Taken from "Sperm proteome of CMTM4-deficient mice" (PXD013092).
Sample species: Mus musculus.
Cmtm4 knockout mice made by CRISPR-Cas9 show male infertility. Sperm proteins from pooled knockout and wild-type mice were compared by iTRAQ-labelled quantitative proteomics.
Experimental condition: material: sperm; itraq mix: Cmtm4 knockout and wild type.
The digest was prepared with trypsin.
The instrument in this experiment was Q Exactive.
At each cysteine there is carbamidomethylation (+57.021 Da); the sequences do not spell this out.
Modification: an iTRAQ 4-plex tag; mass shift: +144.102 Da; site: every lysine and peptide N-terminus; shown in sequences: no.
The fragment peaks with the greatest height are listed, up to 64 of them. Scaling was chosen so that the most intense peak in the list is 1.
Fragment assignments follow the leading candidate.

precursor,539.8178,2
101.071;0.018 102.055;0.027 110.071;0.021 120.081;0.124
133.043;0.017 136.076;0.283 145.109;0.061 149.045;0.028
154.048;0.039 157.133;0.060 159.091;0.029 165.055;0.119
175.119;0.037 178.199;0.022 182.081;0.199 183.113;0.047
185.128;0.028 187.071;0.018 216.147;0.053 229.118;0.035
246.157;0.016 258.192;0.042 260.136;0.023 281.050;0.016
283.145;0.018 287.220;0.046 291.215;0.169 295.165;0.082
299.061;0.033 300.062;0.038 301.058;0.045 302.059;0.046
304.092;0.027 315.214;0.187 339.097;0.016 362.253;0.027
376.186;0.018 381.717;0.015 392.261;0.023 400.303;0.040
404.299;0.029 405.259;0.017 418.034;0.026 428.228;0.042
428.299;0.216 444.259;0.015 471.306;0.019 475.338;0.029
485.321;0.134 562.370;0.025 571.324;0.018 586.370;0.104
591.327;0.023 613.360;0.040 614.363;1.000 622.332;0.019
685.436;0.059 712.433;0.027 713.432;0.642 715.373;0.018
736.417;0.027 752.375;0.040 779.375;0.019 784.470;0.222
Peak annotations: [(614.363, "b5"), (713.432, "b6"), (136.076, "imm(Y)"), (784.470, "b7"), (428.299, "b3"), (182.081, "y1"), (315.214, "b2"), (485.321, "b4"), (586.370, "a5"), (295.165, "y2"), (145.109, "intact tag"), (157.133, "int(AL-CO)"), (685.436, "a6"), (216.147, "b1"), (287.220, "a2"), (400.303, "a3"), (229.118, "int(EV)"), (185.128, "int(AL)"), (102.055, "imm(E)"), (187.071, "int(GE)")]
Candidate: AVLGEVALY - 0.99
Formula: C48[13C]3H83N10[15N]O14; Mass error: +1.7 ppm; Share of listed intensity explained: 70%; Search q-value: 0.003; From protein: Valine--tRNA ligase (Vars1, Q9Z1Q9); Location: 202-210; Order not fixed by the main ion series: none